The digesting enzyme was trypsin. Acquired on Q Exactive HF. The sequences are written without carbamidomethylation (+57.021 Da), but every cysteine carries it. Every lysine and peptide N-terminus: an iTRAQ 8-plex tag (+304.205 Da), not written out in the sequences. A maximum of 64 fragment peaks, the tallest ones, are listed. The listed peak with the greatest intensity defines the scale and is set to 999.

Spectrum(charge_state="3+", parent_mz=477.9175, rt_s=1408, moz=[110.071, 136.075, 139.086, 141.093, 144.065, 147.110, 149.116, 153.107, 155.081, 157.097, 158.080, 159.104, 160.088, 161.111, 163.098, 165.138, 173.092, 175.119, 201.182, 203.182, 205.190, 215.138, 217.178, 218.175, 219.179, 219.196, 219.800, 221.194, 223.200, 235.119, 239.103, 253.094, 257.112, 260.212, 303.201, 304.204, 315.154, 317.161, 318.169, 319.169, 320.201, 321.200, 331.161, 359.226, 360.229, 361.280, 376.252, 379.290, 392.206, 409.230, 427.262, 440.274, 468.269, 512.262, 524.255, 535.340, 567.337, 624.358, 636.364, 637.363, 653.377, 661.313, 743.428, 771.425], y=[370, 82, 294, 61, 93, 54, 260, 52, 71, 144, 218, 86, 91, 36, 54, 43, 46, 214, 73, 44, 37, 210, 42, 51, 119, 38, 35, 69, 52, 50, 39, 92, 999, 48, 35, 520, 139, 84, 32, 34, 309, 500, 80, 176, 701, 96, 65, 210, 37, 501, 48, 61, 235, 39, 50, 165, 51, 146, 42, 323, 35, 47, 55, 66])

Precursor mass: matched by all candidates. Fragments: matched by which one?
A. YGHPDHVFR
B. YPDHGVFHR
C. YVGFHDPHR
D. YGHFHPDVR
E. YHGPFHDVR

YVGFHDPHR, listed as C.

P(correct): 0.99
Assigned peaks: 175.119 (y1+); 409.230 (y3+); 524.255 (y4+); 661.313 (y5+); 331.161 (y5++); 468.269 (b1+); 567.337 (b2+); 624.358 (b3+); 771.425 (b4+); 512.262 (b6++); 392.206 (y3-NH3+); 440.274 (a1+); 110.071 (H immonium); 136.075 (Y immonium)